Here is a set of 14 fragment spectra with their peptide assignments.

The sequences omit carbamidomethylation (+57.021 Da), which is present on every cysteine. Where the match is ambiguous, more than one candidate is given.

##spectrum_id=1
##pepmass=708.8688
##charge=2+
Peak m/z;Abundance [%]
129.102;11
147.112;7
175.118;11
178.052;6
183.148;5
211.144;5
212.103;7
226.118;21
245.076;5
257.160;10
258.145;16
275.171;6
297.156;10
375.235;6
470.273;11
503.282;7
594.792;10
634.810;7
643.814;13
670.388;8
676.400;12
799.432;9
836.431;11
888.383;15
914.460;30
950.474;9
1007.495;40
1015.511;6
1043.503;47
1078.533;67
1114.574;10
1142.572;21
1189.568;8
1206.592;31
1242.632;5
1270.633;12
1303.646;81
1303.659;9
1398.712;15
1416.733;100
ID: IPQAGNCSTLTVR - 99%
Protein match: Nucleolus and neural progenitor protein (Nepro, Q8R2U2)
Residues whose order the peaks leave open: S8-L10, T11-V12
Assignments: 175.118 is y1; 183.148 is a2; 211.144 is b2; 226.118 is PQ internal; 257.160 is y2-NH3; 297.156 is PQA internal; 375.235 is y3; 594.792 is y11-H2O²⁺; 643.814 is y12-NH3²⁺; 676.400 is y6; 836.431 is y7; 950.474 is y8; 1007.495 is y9; 1078.533 is y10; 1189.568 is y11-NH3; 1206.592 is y11; 1303.646 is y12; 1416.733 is p

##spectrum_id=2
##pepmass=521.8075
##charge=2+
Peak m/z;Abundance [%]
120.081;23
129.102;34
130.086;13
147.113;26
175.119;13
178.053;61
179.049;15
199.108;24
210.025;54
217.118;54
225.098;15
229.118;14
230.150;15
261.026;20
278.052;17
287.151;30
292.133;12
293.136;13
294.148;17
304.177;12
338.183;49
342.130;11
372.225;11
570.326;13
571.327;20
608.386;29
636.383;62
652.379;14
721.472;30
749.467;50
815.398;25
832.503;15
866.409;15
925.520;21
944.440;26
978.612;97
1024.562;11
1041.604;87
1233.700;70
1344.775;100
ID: RVPSPVLM(+15.99)K - 90%
Protein match: RRP12-like protein (Rrp12, Q6P5B0)
Residues whose order the peaks leave open: R1-V6
Assignments: 129.102 is y1-H2O; 130.086 is y1-NH3; 147.113 is y1; 230.150 is y2-CH4SO; 294.148 is y2; 608.386 is a6; 636.383 is b6; 721.472 is a7; 749.467 is b7; 832.503 is b8-CH4SO

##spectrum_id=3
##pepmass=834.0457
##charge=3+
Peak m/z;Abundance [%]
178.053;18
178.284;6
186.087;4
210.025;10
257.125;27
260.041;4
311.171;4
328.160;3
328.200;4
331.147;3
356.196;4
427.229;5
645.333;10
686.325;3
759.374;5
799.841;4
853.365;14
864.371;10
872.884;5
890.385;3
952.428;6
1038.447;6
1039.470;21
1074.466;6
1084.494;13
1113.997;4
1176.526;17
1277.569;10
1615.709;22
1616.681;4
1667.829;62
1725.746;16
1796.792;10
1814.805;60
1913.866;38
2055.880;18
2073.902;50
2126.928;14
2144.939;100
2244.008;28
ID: AGQVACVAQGSGHTHSVGTICCSR - 90%
Protein match: Transducin beta-like protein 3 (Tbl3, Q8C4J7)
Residues whose order the peaks leave open: A1-Q3, A8-Q9, G10-H13, G18-R24
Assignments: 186.087 is GQ internal; 257.125 is b3; 328.200 is a4; 356.196 is b4; 427.229 is b5; 686.325 is b7; 799.841 is y15-NH3²⁺; 853.365 is y7; 952.428 is y8; 1039.470 is y9; 1113.997 is y21-NH3²⁺; 1176.526 is y10; 1277.569 is y11; 1615.709 is y15; 1725.746 is y16-H2O; 1796.792 is y17-H2O; 1814.805 is y17; 1913.866 is y18; 2055.880 is y19-H2O; 2073.902 is y19; 2126.928 is y20-H2O; 2144.939 is y20; 2244.008 is y21

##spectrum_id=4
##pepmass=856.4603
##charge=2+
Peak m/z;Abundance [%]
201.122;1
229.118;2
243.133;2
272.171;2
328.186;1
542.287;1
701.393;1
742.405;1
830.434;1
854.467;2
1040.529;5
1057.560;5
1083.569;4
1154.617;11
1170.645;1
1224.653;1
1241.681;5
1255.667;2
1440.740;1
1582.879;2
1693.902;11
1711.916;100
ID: EVLEALGEVMVNRPR - 90%
Protein match: ATP-binding cassette sub-family F member 1 (Abcf1, Q6P542)
Residues whose order the peaks leave open: L3-E4, G7-R13, P14-R15
Assignments: 201.122 is a2; 229.118 is b2; 272.171 is y2; 542.287 is b5; 742.405 is y13²⁺; 854.467 is y7-NH3; 1040.529 is y9-NH3; 1057.560 is y9; 1170.645 is y10; 1224.653 is y11-NH3; 1241.681 is y11; 1440.740 is b13; 1582.879 is y14; 1711.916 is p

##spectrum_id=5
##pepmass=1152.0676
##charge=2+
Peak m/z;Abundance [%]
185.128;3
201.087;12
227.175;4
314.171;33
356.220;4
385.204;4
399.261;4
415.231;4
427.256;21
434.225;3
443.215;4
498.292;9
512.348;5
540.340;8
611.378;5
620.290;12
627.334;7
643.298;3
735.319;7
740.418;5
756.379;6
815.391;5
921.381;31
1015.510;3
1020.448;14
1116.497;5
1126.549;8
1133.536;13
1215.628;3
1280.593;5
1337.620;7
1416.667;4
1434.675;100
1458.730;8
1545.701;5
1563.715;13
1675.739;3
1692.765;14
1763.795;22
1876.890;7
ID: AELLLAEEPGFLVGEDGEDTAK - 99%
Protein match: WD repeat-containing protein 46 (Wdr46, Q9Z0H1)
Residues whose order the peaks leave open: A1-E2, G14-E15, G17-E18, D19-K22
Assignments: 185.128 is LA internal; 201.087 is b2; 227.175 is LL internal; 314.171 is b3; 356.220 is ELL internal; 399.261 is a4; 427.256 is b4; 434.225 is y4; 443.215 is LAEE internal; 512.348 is a5; 540.340 is b5; 611.378 is b6; 620.290 is y6; 735.319 is y7; 740.418 is b7; 921.381 is y9; 1020.448 is y10; 1116.497 is y11-NH3; 1133.536 is y11; 1280.593 is y12; 1337.620 is y13; 1416.667 is y14-H2O; 1434.675 is y14; 1545.701 is y15-H2O; 1563.715 is y15; 1675.739 is y16-NH3; 1692.765 is y16; 1763.795 is y17; 1876.890 is y18

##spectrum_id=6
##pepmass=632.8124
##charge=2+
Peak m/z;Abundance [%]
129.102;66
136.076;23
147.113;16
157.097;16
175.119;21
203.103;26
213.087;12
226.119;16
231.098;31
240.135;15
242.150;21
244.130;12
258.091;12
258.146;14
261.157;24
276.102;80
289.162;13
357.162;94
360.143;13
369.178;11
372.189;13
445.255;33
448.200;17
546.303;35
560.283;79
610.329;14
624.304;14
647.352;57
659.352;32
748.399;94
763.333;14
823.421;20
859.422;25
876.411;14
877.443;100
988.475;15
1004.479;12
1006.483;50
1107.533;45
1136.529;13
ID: KDNEEFLQNK - 90%
Protein match: ESF1 homolog (Esf1, Q3V1V3)
Residues whose order the peaks leave open: N3-F6
Assignments: 129.102 is y1-H2O; 147.113 is y1; 226.119 is b2-H2O; 244.130 is b2; 261.157 is y2; 372.189 is y3-NH3; 624.304 is p-NH3²⁺; 763.333 is b6; 876.411 is b7; 1004.479 is b8; 1136.529 is y9

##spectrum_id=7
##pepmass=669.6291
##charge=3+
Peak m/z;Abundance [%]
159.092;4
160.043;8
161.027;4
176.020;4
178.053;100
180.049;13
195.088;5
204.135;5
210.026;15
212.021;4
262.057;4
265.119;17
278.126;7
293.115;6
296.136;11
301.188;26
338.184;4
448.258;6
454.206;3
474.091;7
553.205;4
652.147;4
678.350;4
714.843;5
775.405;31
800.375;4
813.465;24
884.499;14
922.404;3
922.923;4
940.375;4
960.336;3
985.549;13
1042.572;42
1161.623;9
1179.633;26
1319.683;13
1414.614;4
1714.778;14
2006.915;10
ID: YEDGNHEDGSKPTEFPGK - 99%
Protein match: Proliferation marker protein Ki-67 (Mki67, E9PVX6)
Residues whose order the peaks leave open: G4-N5, H6-D8, G9-K11, T13-E14, G17-K18
Assignments: 204.135 is y2; 265.119 is a2; 293.115 is b2; 301.188 is y3; 448.258 is y4; 678.350 is y6; 714.843 is y13²⁺; 775.405 is y7; 800.375 is y15²⁺; 922.404 is y17²⁺; 960.336 is b8; 1714.778 is y16

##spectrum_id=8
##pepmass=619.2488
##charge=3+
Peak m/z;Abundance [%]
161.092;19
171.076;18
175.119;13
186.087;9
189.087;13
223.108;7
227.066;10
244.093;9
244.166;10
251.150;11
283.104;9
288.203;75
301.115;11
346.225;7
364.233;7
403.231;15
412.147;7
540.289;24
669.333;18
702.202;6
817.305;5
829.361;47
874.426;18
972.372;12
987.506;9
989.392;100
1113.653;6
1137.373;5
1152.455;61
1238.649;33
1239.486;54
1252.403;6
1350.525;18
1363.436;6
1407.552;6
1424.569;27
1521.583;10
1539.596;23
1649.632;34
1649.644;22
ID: STQDGQSYCCEHDLR - 99%
Protein match: Histone-lysine N-methyltransferase NSD2 (Nsd2, Q8BVE8)
Residues whose order the peaks leave open: S1-T2, G5-Q6
Assignments: 161.092 is a2; 171.076 is b2-H2O; 175.119 is y1; 186.087 is GQ internal; 189.087 is b2; 244.093 is QD internal; 288.203 is y2; 301.115 is QDG internal; 403.231 is y3; 540.289 is y4; 669.333 is y5; 829.361 is y6; 972.372 is y7-NH3; 989.392 is y7; 1152.455 is y8; 1239.486 is y9; 1350.525 is y10-NH3; 1407.552 is y11-NH3; 1424.569 is y11; 1521.583 is y12-H2O; 1539.596 is y12; 1649.644 is y13-H2O

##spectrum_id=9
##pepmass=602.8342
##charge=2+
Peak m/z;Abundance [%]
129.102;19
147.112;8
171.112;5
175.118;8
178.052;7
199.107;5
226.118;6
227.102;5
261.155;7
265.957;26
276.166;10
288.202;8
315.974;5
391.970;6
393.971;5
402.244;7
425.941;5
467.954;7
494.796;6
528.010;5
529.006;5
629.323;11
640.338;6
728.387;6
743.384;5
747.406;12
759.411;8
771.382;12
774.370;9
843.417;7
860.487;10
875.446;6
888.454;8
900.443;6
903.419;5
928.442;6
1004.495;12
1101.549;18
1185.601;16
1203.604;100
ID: TDKLDLLMQK - 90%
Protein match: ATP-dependent RNA helicase DDX24 (Ddx24, Q9ESV0)
Residues whose order the peaks leave open: T1-D2, D5-Q9
Assignments: 129.102 is y1-H2O; 147.112 is y1; 494.796 is y8²⁺; 747.406 is y6; 860.487 is y7

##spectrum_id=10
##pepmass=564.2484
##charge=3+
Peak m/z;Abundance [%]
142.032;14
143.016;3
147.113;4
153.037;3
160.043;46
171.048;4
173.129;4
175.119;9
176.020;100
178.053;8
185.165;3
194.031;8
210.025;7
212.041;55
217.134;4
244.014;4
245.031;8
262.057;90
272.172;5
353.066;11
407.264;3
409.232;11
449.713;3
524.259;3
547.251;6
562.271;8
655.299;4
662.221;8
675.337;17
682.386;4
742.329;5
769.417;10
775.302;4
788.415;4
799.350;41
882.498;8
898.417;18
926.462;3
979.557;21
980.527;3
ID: QEDCFIVGSMDHPR - 99%
Protein match: WD repeat-containing protein 76 (Wdr76, A6PWY4)
Residues whose order the peaks leave open: Q1-I6
Assignments: 175.119 is y1; 272.172 is y2; 409.232 is y3; 449.713 is y8²⁺; 524.259 is y4; 655.299 is y5; 662.221 is b5-H2O; 742.329 is y6; 775.302 is b6-H2O; 799.350 is y7; 898.417 is y8

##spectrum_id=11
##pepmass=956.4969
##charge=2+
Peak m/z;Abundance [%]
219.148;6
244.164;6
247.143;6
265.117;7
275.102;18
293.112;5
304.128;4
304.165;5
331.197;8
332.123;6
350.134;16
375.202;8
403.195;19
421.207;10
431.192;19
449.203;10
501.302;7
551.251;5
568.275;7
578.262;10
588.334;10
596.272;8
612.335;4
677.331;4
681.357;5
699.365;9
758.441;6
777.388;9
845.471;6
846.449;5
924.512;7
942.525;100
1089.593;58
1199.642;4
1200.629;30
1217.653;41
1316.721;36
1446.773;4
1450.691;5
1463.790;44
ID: EYGVFVQFPSGLSGLSPK - 99%
Protein match: Protein RRP5 homolog (Pdcd11, Q6NS46)
Residues whose order the peaks leave open: E1-Y2, G11-L12, G14-L15, P17-K18
Assignments: 219.148 is VF-CO internal; 244.164 is y2; 247.143 is VF internal; 265.117 is a2; 275.102 is b2-H2O; 293.112 is b2; 304.165 is GVF internal; 331.197 is y3; 332.123 is b3-H2O; 350.134 is b3; 375.202 is FVQ internal; 421.207 is a4; 431.192 is b4-H2O; 449.203 is b4; 501.302 is y5; 568.275 is a5; 578.262 is b5-H2O; 588.334 is y6; 596.272 is b5; 677.331 is b6-H2O; 758.441 is y8; 845.471 is y9; 924.512 is y10-H2O; 942.525 is y10; 1089.593 is y11; 1199.642 is y12-H2O; 1200.629 is y12-NH3; 1217.653 is y12; 1316.721 is y13; 1446.773 is y14-NH3; 1450.691 is b14-H2O; 1463.790 is y14

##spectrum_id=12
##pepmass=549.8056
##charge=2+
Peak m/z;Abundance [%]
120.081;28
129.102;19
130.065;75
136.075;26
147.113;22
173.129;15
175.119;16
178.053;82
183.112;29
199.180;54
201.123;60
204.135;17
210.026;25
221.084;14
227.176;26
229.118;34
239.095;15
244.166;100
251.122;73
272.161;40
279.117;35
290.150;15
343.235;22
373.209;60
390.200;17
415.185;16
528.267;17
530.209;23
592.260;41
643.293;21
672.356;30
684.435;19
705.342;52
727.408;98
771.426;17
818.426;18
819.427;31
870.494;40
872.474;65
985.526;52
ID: LDGEDIIVPK - 99%
Protein match: Tip-associated protein (Nxf2, Q4ZGD8)
Residues whose order the peaks leave open: G3-E4
Assignments: 129.102 is y1-H2O; 147.113 is y1; 201.123 is a2; 229.118 is b2; 244.166 is y2; 343.235 is y3; 415.185 is b4; 530.209 is b5; 643.293 is b6; 684.435 is y6; 870.494 is y8; 985.526 is y9

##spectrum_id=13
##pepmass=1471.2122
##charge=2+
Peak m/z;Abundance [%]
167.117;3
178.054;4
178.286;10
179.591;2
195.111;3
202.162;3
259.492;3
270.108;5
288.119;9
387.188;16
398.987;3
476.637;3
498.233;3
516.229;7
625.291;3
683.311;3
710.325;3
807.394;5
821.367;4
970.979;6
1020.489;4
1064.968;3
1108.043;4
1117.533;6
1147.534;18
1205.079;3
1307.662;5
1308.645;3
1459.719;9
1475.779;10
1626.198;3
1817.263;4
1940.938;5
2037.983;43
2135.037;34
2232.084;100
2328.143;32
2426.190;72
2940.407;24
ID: (+42.01)-SSAVEPPPPPPPESAPSKPSAAGAGGSSSGNK - 90%
Protein match: SWI/SNF-related matrix-associated actin-dependent regulator of chromatin subfamily A member 5 (Smarca5, Q91ZW3)
Residues whose order the peaks leave open: S1-A3, P11-A15, P16-K18, P19-A22, G23-K32
Assignments: 167.117 is PP-CO internal; 195.111 is PP internal; 270.108 is b3-H2O; 288.119 is b3; 387.188 is b4; 516.229 is b5; 710.325 is b7; 807.394 is b8; 821.367 is y10; 970.979 is y22²⁺; 1108.043 is y25-NH3²⁺; 1147.534 is y14; 1205.079 is y27-NH3²⁺; 1459.719 is y17; 1940.938 is y22; 2037.983 is y23; 2135.037 is y24; 2232.084 is y25; 2426.190 is y27

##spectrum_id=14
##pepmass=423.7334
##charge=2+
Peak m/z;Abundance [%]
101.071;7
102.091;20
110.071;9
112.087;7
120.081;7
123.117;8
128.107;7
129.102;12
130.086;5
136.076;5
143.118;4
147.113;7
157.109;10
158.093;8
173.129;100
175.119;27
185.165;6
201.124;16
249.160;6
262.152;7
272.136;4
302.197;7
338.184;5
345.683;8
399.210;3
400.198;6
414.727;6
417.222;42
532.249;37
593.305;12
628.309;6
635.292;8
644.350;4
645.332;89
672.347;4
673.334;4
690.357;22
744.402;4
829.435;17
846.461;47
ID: RPPSFSR - 98%
Residues whose order the peaks leave open: P3-F5
Assignments: 112.087 is imm. R-NH3; 120.081 is imm. F; 157.109 is y1-H2O; 158.093 is y1-NH3; 175.119 is y1; 262.152 is y2; 345.683 is y6²⁺; 414.727 is p-H2O²⁺; 593.305 is y5; 644.350 is a6; 672.347 is b6; 673.334 is y6-NH3; 690.357 is y6; 846.461 is p

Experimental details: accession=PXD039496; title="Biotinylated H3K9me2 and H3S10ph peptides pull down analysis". Species: Mus musculus. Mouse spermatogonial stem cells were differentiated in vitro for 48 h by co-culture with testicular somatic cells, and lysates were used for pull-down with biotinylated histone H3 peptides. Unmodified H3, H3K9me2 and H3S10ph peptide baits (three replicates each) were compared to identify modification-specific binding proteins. Proteins were subjected to digestion with trypsin. The mass spectrometer used for acquisition was Orbitrap Fusion Lumos. The peak lists were processed by MaxQuant, which moves fragments of known charge to their 1+ m/z.